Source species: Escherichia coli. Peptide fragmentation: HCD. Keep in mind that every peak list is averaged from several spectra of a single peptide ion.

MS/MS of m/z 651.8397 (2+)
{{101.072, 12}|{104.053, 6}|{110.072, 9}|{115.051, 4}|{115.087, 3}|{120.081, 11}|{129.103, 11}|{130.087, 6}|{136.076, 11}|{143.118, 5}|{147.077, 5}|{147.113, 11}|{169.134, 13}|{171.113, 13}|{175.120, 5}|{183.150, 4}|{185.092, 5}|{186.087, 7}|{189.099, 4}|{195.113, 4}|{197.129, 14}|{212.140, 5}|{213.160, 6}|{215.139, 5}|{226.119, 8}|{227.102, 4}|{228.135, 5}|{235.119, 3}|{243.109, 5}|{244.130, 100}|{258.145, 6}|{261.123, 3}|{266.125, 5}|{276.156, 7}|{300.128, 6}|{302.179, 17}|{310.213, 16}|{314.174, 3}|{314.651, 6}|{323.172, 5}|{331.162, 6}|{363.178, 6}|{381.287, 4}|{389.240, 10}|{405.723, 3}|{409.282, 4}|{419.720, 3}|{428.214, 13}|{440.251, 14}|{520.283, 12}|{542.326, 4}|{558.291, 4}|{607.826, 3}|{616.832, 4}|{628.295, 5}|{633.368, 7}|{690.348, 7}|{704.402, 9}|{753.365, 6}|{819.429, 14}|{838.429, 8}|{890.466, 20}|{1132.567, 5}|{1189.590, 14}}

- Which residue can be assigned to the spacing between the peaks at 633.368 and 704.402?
  It works out to 71.034, which fits alanine (A) (residue mass 71.037).

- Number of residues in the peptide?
  13 residues long.

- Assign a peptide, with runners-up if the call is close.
  IGGGQADALMLEK - secure, 99%

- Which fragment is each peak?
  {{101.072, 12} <imm(Q)>|{104.053, 6} <imm(M)>|{110.072, 9} <?>|{115.051, 4} <?>|{115.087, 3} <?>|{120.081, 11} <?>|{129.103, 11} <y(1)-H2O>|{130.087, 6} <y(1)-NH3>|{136.076, 11} <?>|{143.118, 5} <a(2)>|{147.077, 5} <?>|{147.113, 11} <y(1)>|{169.134, 13} <?>|{171.113, 13} <b(2)>|{175.120, 5} <?>|{183.150, 4} <?>|{185.092, 5} <?>|{186.087, 7} <?>|{189.099, 4} <?>|{195.113, 4} <?>|{197.129, 14} <?>|{212.140, 5} <?>|{213.160, 6} <?>|{215.139, 5} <?>|{226.119, 8} <?>|{227.102, 4} <?>|{228.135, 5} <b(3)>|{235.119, 3} <?>|{243.109, 5} <int GGQ>|{244.130, 100} <?>|{258.145, 6} <y(2)-H2O>|{261.123, 3} <?>|{266.125, 5} <?>|{276.156, 7} <y(2)>|{300.128, 6} <int GGGQ>|{302.179, 17} <?>|{310.213, 16} <?>|{314.174, 3} <?>|{314.651, 6} <?>|{323.172, 5} <?>|{331.162, 6} <?>|{363.178, 6} <?>|{381.287, 4} <?>|{389.240, 10} <y(3)>|{405.723, 3} <?>|{409.282, 4} <?>|{419.720, 3} <?>|{428.214, 13} <?>|{440.251, 14} <?>|{520.283, 12} <y(4)>|{542.326, 4} <?>|{558.291, 4} <?>|{607.826, 3} <?>|{616.832, 4} <?>|{628.295, 5} <?>|{633.368, 7} <y(5)>|{690.348, 7} <?>|{704.402, 9} <y(6)>|{753.365, 6} <?>|{819.429, 14} <y(7)>|{838.429, 8} <?>|{890.466, 20} <y(8)>|{1132.567, 5} <y(11)>|{1189.590, 14} <y(12)>}

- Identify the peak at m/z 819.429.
  m/z 819.429 corresponds to y(7), i.e. the last 7 residues (DALMLEK), charge 1+.

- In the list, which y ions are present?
  y1, y2, y3, y4, y5, y6, y7, y8, y11 and y12.